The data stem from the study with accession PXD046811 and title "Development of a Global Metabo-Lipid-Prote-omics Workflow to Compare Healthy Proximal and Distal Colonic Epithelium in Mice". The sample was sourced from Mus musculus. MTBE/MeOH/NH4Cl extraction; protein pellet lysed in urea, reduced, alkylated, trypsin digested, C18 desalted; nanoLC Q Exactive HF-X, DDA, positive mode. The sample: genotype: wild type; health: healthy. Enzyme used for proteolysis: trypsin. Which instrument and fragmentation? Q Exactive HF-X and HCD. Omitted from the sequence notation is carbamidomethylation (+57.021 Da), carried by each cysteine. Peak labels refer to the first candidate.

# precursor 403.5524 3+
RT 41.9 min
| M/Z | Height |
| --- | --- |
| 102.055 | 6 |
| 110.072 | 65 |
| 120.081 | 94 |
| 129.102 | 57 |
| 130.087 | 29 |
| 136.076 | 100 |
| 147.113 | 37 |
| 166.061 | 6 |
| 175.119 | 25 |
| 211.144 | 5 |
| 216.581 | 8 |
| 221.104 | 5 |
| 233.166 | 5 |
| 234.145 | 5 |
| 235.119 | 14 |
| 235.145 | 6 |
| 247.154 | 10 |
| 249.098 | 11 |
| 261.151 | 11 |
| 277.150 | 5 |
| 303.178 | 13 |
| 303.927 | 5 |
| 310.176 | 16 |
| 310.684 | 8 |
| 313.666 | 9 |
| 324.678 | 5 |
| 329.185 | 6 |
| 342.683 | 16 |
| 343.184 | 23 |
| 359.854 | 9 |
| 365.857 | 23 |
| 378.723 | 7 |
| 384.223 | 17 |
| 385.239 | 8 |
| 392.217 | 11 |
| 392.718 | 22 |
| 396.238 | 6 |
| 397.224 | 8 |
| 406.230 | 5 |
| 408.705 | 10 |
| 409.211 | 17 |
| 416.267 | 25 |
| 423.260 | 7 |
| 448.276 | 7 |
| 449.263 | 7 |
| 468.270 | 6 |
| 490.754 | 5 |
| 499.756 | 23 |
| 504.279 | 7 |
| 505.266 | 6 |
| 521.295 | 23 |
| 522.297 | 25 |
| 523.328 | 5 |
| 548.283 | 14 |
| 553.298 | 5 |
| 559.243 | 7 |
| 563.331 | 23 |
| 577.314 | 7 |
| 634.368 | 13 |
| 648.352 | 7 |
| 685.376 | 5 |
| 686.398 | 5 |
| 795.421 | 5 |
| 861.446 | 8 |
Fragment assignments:
  147.11 y1 +K
  448.28 y4 +TSI
  861.45 y7 +EFH
  499.76 y8^2+ +H
  548.28 y9^2+ +P
  365.86 y9^3+
  211.14 b2 +IP
  129.10 y1-H2O
  130.09 y1-NH3
  490.75 y8-H2O^2+
  102.06 imm E
  110.07 imm H
  120.08 imm F
Candidate sequences: {"IPHEFHTSIK": "confident, 99%"}
Modified residues: none
Formula: C56H85N15O15
Monoisotopic mass: 1207.6350 Da
Bond coverage: 5 of 9
Source protein: Synemin (Synm, Q70IV5)
Residues: 929-938
Taxon: Mus musculus
Measured neutral mass: 1207.635 Da